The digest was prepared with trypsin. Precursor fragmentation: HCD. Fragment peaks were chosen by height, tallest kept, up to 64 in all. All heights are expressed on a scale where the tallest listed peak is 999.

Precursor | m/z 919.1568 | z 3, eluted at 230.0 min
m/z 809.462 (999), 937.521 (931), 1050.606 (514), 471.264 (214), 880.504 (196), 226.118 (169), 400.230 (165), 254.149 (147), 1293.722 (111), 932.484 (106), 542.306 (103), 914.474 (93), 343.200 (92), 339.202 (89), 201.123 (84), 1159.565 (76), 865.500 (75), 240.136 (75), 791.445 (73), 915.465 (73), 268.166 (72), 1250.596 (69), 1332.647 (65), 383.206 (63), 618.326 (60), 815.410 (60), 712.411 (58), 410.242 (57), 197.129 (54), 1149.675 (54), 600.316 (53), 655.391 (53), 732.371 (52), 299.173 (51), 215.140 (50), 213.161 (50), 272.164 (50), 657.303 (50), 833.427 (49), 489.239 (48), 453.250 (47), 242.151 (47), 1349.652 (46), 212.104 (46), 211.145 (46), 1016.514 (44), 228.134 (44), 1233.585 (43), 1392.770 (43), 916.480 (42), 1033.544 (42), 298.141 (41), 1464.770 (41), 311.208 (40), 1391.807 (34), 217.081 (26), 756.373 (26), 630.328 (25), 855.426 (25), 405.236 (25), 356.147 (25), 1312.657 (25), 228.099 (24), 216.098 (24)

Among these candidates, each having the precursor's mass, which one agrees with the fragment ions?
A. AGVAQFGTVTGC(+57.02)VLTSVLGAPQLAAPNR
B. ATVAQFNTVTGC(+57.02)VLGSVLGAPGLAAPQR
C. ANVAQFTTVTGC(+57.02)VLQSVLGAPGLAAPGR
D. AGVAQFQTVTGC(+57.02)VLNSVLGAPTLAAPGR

Candidate B.

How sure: confident, 99%
Explained peaks: y8 809.46 | y10 937.52 | y11 1050.61 | b5 471.26 | y9 880.50 | PQ internal 226.12 | y3 400.23 | b3-H2O 254.15 | y14 1293.72 | b9 932.48 | y5 542.31 | b9-H2O 914.47 | b4 343.20 | LGAP internal 339.20 | TV internal 201.12 | AAP internal 240.14 | b9-NH3 915.47 | PGL internal 268.17 | b12 1250.60 | b13-NH3 1332.65 | y3-NH3 383.21 | b6 618.33 | b8-H2O 815.41 | y7 712.41 | PGLAA internal 410.24 | y12 1149.68 | b6-H2O 600.32 | y6 655.39 | b7 732.37 | VAQ internal 299.17 | VL internal 213.16 | b3 272.16 | b8 833.43 | b5-H2O 453.25 | LGA internal 242.15 | b13 1349.65 | b10-NH3 1016.51 | b10 1033.54 | y8^2 405.24 | NT internal 216.10